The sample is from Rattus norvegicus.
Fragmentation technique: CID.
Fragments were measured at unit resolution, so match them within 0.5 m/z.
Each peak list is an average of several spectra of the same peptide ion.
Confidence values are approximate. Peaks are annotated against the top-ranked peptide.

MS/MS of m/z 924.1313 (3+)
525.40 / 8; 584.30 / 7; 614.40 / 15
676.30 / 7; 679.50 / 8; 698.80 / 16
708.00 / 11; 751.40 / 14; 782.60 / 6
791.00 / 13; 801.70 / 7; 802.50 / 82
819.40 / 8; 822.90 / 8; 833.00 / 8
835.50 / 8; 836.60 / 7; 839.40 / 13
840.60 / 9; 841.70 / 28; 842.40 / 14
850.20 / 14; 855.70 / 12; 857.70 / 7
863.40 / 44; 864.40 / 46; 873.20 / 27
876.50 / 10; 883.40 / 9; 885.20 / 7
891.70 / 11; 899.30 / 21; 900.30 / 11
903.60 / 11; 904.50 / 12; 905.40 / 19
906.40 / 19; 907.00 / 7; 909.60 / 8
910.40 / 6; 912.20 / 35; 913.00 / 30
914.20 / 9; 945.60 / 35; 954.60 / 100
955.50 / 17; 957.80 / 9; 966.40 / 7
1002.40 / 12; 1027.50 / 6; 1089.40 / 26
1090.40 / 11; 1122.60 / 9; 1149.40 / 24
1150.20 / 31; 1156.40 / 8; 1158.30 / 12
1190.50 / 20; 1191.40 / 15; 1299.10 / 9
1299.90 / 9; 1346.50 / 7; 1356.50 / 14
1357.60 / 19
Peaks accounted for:
ion	m/z
y6	676.30
y7	839.40
y8	1002.40
y9	1089.40
y10	1190.50
y12^2+	708.00
y17^2+	954.60
b5	525.40
b8	863.40
b13	1356.50
b15^2+	791.00
b16^2+	841.70
b17^2+	885.20
b18^2+	966.40
y21-18^2+	1150.20
a8	835.50
y7 iso1	840.60
y9 iso1	1090.40
y10 iso1	1191.40
Likeliest peptide: RLSPAPQLPPPSDSHTSYYSESVVR
Reliability: confident, 99%
Other candidates: n/a
Modifications: none
Elemental formula: C122H188N34O40
Monoisotopic mass: 2769.3722 Da
Order taken from the database: R1-A5, P6-L8, P9-D13, S14-H15, S20-R25